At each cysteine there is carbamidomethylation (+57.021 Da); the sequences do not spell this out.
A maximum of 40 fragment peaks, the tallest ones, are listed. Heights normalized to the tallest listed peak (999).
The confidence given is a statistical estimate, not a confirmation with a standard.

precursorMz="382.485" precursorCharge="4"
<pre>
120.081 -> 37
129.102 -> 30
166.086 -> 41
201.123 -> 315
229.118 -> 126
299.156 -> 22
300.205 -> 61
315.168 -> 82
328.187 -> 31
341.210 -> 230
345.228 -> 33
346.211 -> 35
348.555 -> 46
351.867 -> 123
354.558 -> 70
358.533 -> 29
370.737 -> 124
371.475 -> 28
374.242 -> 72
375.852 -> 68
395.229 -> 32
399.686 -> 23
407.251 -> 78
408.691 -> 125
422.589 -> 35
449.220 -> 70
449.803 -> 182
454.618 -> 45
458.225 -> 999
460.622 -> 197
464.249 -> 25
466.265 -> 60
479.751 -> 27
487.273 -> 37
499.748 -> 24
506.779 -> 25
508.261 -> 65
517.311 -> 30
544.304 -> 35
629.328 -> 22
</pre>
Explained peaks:
166.086 → y1+ +F
395.229 → y3+ +TK
466.265 → y4+ +A
629.328 → y5+ +Y
315.168 → y5++
460.622 → y11+++
449.803 → b7++
300.205 → b7+++
354.558 → b8+++ +Y
454.618 → b11+++ +ATK
464.249 → internal KYAT
120.081 → imm F
Call: FKRKLPKYATKF, 90%
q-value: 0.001
Protein's organism: Chlamydomonas reinhardtii
Observed mass: 1525.911 Da
Order not fixed by the main ion series: K2-K7, T10-K11

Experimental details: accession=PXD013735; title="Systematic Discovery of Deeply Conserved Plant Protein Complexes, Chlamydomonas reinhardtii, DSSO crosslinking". Taxon: Chlamydomonas reinhardtii. The sample: run type: fraction series; strain: UTEX 90; material: whole-cell native extract; treatment: DSSO crosslinking (0.5 mM, 1 hour); extract: size exclusion chromatography fraction of native extract; fraction: SEC fraction 15. Peptides were generated by digestion with chymotrypsin. MS/MS on Orbitrap Fusion Lumos, fragmentation by CID.